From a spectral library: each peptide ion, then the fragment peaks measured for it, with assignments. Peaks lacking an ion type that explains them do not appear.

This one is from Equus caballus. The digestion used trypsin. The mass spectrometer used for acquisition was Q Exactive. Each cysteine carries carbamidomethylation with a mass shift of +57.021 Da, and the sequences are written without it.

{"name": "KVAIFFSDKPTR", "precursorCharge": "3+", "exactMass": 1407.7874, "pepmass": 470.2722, "mass_to_charge": [101.108, 112.087, 120.081, 143.118, 157.134, 158.093, 171.113, 175.120, 185.129, 199.108, 210.161, 211.144, 233.165, 261.161, 267.150, 282.182, 284.198, 295.144, 332.198, 356.193, 373.220, 501.316, 555.803, 616.341, 703.375, 850.444, 997.513, 1181.635], "height": [5, 3, 100, 9, 24, 2, 13, 22, 15, 4, 3, 5, 7, 4, 11, 4, 5, 3, 5, 6, 32, 37, 3, 7, 27, 28, 29, 3], "ion": ["a1", "immonium R-17", "immonium F", "internal VA-28", "internal AI-28", "y1-17", "internal VA", "y1", "internal AI", "internal PT", "b2-18", "b2-17", "internal IF-28", "internal IF", "internal FF-28", "b3-17", "internal VAI", "internal FF", "internal AIF", "y3-17", "y3", "y4", "y9^2+", "y5", "y6", "y7", "y8", "y10"]}
Confidence: 99%

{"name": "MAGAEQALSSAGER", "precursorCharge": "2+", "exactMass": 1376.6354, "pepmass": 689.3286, "mass_to_charge": [101.072, 102.056, 104.054, 112.088, 158.093, 175.091, 175.120, 200.104, 203.086, 240.099, 258.109, 260.107, 303.150, 311.136, 329.147, 331.144, 344.157, 361.184, 414.215, 519.255, 606.286, 623.807, 719.370, 790.408, 901.441, 918.465, 1047.509, 1175.571], "height": [42, 37, 64, 23, 14, 69, 72, 35, 66, 25, 39, 100, 27, 27, 26, 19, 13, 20, 20, 29, 95, 13, 81, 83, 21, 69, 52, 35], "ion": ["immonium Q", "immonium E", "immonium M", "immonium R-17", "y1-17", "a2", "y1", "internal AGA", "b2", "internal GAE-18", "internal GAE", "b3", "a4", "internal AEQ-18", "internal AEQ", "b4", "y3-17", "y3", "y4-18", "y5", "y6", "y13^2+", "y7", "y8", "y9-17", "y9", "y10", "y12"]}
Confidence: 99%

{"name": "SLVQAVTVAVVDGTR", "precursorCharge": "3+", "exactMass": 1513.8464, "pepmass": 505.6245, "mass_to_charge": [173.129, 175.119, 201.123, 333.188, 448.215, 547.284, 646.352, 717.389], "height": [61, 33, 47, 100, 55, 56, 23, 39], "ion": ["a2", "y1", "b2", "y3", "y4", "y5", "y6", "y7"]}
Confidence: 99%

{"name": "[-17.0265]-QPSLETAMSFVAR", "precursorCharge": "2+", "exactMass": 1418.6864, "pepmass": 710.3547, "mass_to_charge": [120.081, 175.120, 181.098, 209.093, 246.157, 296.125, 330.167, 345.226, 381.215, 409.210, 492.295, 579.328, 621.289, 781.404, 882.452, 993.478, 1011.494], "height": [13, 48, 21, 41, 24, 50, 17, 14, 61, 24, 15, 39, 12, 56, 100, 14, 45], "ion": ["immonium F", "y1", "a2", "b2", "y2", "b3", "internal SLE", "y3", "a4", "b4", "y4", "y5", "b6-18", "y7", "y8", "y9-18", "y9"]}
Confidence: 99%

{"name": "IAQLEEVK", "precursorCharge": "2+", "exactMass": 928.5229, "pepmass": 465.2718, "mass_to_charge": [101.072, 102.055, 129.103, 130.087, 147.113, 157.134, 185.129, 228.171, 246.181, 313.188, 353.182, 354.165, 357.214, 364.203, 371.193, 372.176, 375.224, 486.256, 500.236, 504.268, 617.352, 727.400, 728.383, 745.409, 816.447], "height": [58, 40, 100, 44, 83, 91, 43, 8, 74, 22, 8, 15, 34, 19, 8, 27, 26, 11, 9, 24, 37, 9, 25, 18, 43], "ion": ["immonium Q", "immonium E", "y1-18", "y1-17", "y1", "a2", "b2", "y2-18", "y2", "b3", "internal QLE-18", "internal LEE-18", "y3-18", "y6-18^2+", "internal QLE", "internal LEE", "y3", "y4-18", "internal QLEE", "y4", "y5", "y6-18", "y6-17", "y6", "y7"]}
Confidence: 99%